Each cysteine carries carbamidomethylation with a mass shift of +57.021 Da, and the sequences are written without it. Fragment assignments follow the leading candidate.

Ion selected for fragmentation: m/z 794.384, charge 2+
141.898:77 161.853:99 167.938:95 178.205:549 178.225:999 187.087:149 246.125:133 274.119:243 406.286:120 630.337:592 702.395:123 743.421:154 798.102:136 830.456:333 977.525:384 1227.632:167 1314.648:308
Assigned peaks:
246.125 a(2)
274.119 b(2)
630.337 y(5)
743.421 y(6)
830.456 y(7)
977.525 y(8)
1314.648 y(11)
Best candidate: SWSSYFSLPNPFR
Probability correct: 0.99
PTMs: none
Chemical formula: C76H102N18O20
Calculated mass: 1586.7518 Da
Share of listed intensity explained: 46%
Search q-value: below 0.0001
From protein: Insulin receptor substrate 4 (IRS4, O14654)
Species: Homo sapiens
Observed mass: 1586.753 Da

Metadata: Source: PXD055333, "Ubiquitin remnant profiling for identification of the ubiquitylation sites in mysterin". The sample was sourced from Homo sapiens. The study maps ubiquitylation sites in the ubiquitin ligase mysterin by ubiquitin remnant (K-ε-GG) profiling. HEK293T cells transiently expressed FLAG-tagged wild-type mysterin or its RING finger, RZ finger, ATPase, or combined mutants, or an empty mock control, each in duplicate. Sample conditions: strain: HEK293T; material: cells; extract: K-ε-GG ubiquitin remnant peptide enrichment. The enzyme used for digestion was trypsin. Acquisition: HCD on Orbitrap Fusion Lumos.